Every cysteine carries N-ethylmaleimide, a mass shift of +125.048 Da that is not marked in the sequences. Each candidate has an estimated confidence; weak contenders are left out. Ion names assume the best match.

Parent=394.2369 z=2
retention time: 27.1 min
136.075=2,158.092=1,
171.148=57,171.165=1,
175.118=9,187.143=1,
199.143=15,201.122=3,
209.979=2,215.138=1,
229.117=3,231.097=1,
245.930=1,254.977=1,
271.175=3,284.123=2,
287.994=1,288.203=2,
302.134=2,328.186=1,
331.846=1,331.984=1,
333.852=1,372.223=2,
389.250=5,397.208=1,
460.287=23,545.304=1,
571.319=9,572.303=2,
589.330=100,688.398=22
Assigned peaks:
175.118 → y1+
288.203 → y2+
389.250 → y3+
460.287 → y4+
589.330 → y5+
688.398 → y6+
199.143 → b2+
328.186 → b3+
158.092 → y1-NH3+
271.175 → y2-NH3+
372.223 → y3-NH3+
571.319 → y5-H2O+
572.303 → y5-NH3+
171.148 → a2+
187.143 → TL-CO internal
201.122 → VE-CO internal
215.138 → TL internal
229.117 → VE internal
284.123 → EAT-H2O internal
302.134 → EAT internal
Peptide call: VVEATLR (99%)
PTMs: none
Formula: C34H62N10O11
Error: -0.9 ppm
Bonds covered: 6 of 6
Neutral mass: 786.459 Da
Residues whose order the peaks leave open: none

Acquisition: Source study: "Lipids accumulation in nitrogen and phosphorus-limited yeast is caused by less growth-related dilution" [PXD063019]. Organisms in this study: Yarrowia lipolytica and Rhodotorula toruloides. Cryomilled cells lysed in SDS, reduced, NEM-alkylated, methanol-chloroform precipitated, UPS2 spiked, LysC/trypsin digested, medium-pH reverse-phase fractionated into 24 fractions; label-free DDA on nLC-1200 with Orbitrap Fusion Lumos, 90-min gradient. Sample details: strain: IFO0880; material: cells; method: label-free data-dependent acquisition, Orbitrap Fusion Lumos. Protease: trypsin. The data were collected using HCD fragmentation.